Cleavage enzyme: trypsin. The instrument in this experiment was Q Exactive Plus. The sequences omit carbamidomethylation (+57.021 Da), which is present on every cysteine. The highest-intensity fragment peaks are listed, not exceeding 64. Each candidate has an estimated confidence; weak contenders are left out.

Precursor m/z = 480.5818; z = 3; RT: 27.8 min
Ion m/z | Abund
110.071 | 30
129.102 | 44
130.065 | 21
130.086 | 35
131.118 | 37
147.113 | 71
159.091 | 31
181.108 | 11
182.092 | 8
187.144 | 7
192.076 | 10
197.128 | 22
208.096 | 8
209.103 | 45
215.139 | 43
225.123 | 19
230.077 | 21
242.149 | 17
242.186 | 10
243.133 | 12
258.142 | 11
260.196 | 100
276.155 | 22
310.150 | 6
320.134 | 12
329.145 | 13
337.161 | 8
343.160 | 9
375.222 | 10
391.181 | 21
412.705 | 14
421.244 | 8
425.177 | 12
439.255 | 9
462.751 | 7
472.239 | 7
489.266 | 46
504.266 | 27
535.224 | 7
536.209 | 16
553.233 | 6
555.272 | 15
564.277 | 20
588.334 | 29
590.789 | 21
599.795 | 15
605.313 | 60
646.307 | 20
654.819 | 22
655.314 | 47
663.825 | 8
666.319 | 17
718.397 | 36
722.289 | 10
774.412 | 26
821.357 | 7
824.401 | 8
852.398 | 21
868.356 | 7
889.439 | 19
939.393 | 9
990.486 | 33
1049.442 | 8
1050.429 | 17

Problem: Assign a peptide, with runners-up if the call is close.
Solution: LQAHTDWVNDIK
ID confidence: confident

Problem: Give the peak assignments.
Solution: 110.071 [H immonium], 129.102 [y(1)-H2O], 130.086 [y(1)-NH3], 147.113 [y(1)], 159.091 [W immonium], 181.108 [int. AH-CO], 209.103 [int. AH], 225.123 [b(2)-NH3], 230.077 [int. ND], 242.149 [b(2)], 242.186 [y(2)-H2O], 260.196 [y(2)], 310.150 [int. AHT], 329.145 [int. VND], 337.161 [int. QAH], 343.160 [int. NDI], 375.222 [y(3)], 425.177 [int. AHTD], 472.239 [y(4)-NH3], 489.266 [y(4)], 555.272 [y(9)-H2O²⁺], 564.277 [y(9)²⁺], 588.334 [y(5)], 590.789 [y(10)-H2O²⁺], 599.795 [y(10)²⁺], 654.819 [y(11)-H2O²⁺], 655.314 [y(11)-NH3²⁺], 663.825 [y(11)²⁺], 666.319 [b(6)], 774.412 [y(6)], 824.401 [a(7)], 852.398 [b(7)], 889.439 [y(7)], 990.486 [y(8)]

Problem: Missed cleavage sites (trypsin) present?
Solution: There are none.

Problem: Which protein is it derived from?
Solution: 1-Cys peroxiredoxin (NEZAVI_LOCUS12877, A0A9P0HLU8), residues 72 to 83 (shared; other genes: 1).

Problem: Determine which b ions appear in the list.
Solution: b2, b6 and b7.